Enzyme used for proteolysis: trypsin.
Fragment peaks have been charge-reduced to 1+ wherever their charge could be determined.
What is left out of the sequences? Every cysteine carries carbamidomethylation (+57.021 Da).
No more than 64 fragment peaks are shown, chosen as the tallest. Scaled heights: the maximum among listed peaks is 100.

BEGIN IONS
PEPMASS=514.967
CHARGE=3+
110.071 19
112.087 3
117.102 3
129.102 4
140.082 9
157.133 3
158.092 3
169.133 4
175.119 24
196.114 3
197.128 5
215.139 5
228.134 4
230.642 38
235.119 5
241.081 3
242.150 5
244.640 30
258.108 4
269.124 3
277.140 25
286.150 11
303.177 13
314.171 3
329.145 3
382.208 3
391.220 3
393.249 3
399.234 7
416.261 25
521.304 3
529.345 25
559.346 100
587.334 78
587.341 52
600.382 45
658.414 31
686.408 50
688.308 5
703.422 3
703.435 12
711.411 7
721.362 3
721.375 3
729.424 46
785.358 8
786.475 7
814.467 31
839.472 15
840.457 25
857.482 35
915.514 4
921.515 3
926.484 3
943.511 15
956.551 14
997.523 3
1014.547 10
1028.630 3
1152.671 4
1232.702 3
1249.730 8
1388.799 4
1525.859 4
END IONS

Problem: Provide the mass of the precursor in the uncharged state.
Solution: Taking the proton mass 1.00728 off the m/z and then multiplying by 3 gives 1541.879 Da.

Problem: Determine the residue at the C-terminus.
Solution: Arginine, written R.

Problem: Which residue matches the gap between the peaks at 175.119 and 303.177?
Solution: That is a gap of 128.058, so it matches glutamine (Q) (residue mass 128.059).

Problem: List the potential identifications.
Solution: HRPPVVQEALLQR
Est. probability: 99%

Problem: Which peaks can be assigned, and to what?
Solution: 175.119: y1, 303.177: y2, 416.261: y3, 529.345: y4, 600.382: y5, 729.424: y6, 857.482: y7, 956.551: y8, 1152.671: y10, 1249.730: y11, 703.422: y12++, 391.220: b3, 196.114: b3++, 244.640: b4++, 587.341: b5, 686.408: b6, 814.467: b7, 943.511: b8, 1014.547: b9, 158.092: y1-NH3, 286.150: y2-NH3, 399.234: y3-NH3, 711.411: y6-H2O, 839.472: y7-H2O, 840.457: y7-NH3, 1232.702: y11-NH3, 1388.799: y12-NH3, 277.140: b2-NH3, 926.484: b8-NH3, 997.523: b9-NH3, 559.346: a5, 658.414: a6, 786.475: a7, 915.514: a8, 169.133: internal PV-CO, 197.128: internal PV, 228.134: internal VQ, 242.150: internal LQ, 258.108: internal QE, 314.171: internal EAL, 329.145: internal QEA, 393.249: internal PPVV, 521.304: internal PPVVQ, 110.071: immonium H, 112.087: immonium R-NH3